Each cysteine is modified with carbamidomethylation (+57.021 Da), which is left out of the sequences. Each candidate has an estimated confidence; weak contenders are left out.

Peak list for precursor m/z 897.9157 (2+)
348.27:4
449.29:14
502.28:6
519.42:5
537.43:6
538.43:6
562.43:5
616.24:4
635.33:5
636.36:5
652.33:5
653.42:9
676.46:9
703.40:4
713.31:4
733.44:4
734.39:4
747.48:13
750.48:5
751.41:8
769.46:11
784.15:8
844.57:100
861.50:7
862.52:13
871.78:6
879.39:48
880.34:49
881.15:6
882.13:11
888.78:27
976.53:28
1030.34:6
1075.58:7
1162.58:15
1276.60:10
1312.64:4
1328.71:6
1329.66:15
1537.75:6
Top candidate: QENFNSVNDANITSNK [99%]
Modifications: none
Elemental formula: C73H115N23O30
Calculated mass: 1793.8180 Da
Precursor mass error: -0.7 ppm
Protein's organism: Saccharomyces cerevisiae
Precursor neutral mass: 1793.817 Da
Stretches of unproven order: Q1-E2, N3-F4, S14-K16
Peak annotations:
348.27:4 y3
449.29:14 y4
502.28:6 b4-NH3
519.42:5 b4
537.43:6 unknown
538.43:6 y10^2
562.43:5 y5
616.24:4 b5-NH3
635.33:5 unknown
636.36:5 unknown
652.33:5 unknown
653.42:9 unknown
676.46:9 y6
703.40:4 unknown
713.31:4 unknown
733.44:4 unknown
734.39:4 unknown
747.48:13 y7
750.48:5 unknown
751.41:8 unknown
769.46:11 y14^2
784.15:8 unknown
844.57:100 unknown
861.50:7 unknown
862.52:13 y8
871.78:6 unknown
879.39:48 unknown
880.34:49 unknown
881.15:6 unknown
882.13:11 unknown
888.78:27 precursor-H2O^2
976.53:28 y9
1030.34:6 b9-H2O
1075.58:7 y10
1162.58:15 y11
1276.60:10 y12
1312.64:4 unknown
1328.71:6 b12-H2O
1329.66:15 b12-NH3
1537.75:6 y14

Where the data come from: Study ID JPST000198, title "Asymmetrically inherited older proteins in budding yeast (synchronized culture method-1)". The material is from Saccharomyces cerevisiae. The proteins had been digested by trypsin. Acquired on LTQ Orbitrap. Fragment masses are of low resolution, good to about 0.5 m/z.